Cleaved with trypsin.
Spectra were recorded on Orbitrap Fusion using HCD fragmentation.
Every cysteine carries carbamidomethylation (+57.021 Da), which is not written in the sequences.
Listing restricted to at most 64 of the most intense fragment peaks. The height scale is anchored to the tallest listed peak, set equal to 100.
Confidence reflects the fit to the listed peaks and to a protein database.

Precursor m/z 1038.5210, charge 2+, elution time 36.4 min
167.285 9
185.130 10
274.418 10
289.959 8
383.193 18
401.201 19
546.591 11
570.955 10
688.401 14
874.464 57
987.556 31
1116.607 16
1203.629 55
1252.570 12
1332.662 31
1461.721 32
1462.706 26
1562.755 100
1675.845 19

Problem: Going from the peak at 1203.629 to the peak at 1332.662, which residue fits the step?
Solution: With a residue mass of 129.043, glutamate (E) matches the gap of 129.033.

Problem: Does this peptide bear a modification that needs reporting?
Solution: Yes. Modification(s): deamidation on Q7.

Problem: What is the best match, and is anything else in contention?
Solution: ALDTITQ(deam)ESELGETELVAR
How sure: very strong, 99%

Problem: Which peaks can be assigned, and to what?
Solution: {"b2": 185.130, "b4-H2O": 383.193, "b4": 401.201, "y6": 688.401, "y8": 874.464, "y9": 987.556, "y10": 1116.607, "y11": 1203.629, "y12": 1332.662, "y13": 1461.721, "y14": 1562.755, "y15": 1675.845}

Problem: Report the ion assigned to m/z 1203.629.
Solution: The peak at m/z 1203.629 comes from y11, that is, the last 11 residues (SELGETELVAR), charge 1+.

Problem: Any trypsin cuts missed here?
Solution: There are none.

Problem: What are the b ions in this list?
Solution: b2 and b4.